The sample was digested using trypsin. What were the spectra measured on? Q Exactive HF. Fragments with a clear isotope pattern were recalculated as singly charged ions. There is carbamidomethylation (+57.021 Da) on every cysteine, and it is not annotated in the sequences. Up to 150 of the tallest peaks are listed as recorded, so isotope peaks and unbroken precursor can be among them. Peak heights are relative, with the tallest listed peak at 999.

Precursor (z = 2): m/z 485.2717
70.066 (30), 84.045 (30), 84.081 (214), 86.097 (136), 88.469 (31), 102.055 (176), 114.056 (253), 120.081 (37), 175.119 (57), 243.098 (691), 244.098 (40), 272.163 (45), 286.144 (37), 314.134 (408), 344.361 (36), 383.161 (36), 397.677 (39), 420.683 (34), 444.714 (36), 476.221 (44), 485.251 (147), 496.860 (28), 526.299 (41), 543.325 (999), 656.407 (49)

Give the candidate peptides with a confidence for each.
[+42.0106]-AEAIPASLR
Probability correct: 99%

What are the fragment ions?
mz,ion
175.119,y1
543.325,y5
272.163,y5++
656.407,y6
114.056,b1
243.098,b2
314.134,b3
526.299,y5-NH3
70.066,immonium P
84.045,immonium E-H2O
86.097,immonium L/I
102.055,immonium E

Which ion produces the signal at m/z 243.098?
The peak at m/z 243.098 is assigned to b2, which represents the first 2 residues (AE), charge 1+.

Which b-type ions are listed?
b1, b2 and b3.